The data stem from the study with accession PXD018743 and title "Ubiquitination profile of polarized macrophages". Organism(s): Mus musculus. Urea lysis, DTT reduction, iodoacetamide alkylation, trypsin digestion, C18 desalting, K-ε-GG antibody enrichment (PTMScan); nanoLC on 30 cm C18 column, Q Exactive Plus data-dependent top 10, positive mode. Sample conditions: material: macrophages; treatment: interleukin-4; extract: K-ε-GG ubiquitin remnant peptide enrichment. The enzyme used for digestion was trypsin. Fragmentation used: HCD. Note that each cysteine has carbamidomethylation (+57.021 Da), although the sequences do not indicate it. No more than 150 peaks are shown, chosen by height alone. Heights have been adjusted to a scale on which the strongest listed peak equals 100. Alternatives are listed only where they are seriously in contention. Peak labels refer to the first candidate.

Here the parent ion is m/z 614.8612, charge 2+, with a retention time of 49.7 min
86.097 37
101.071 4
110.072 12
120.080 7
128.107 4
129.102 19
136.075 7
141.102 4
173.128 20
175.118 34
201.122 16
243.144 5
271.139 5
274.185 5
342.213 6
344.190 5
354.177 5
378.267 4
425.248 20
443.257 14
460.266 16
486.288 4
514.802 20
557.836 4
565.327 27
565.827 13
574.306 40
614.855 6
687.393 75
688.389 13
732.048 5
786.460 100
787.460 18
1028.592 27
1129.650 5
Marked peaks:
175.118 → y1 +R
274.185 → y2 +V
460.266 → y3 +W
574.306 → y4 +N
687.393 → y5 +L
786.460 → y6 +V
1028.592 → y7 +K[GG]
514.802 → y7^2+
1129.650 → y8 +T
565.327 → y8^2+
201.122 → b2 +VT
443.257 → b3 +K[GG]
425.248 → b3-H2O
173.128 → a2
614.855 → precursor^2+
342.213 → int(K[GG]V)
344.190 → int(TK[GG])
86.097 → imm(L/I)
565.827 → y8^2+ isotope
787.460 → y6 isotope
Peptide call: VTK[GG]VLNWVR (99%)
Molecular formula: C56H93N17O14
Monoisotopic mass: 1227.7088 Da
Precursor mass error: -0.8 ppm
Matched intensity: 83%
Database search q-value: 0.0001
Protein: Eukaryotic translation initiation factor 3 subunit A (Eif3a, P23116)
Residues: 407-415
Organism: Mus musculus
Measured neutral mass: 1227.708 Da
Order not fixed by the main ion series: none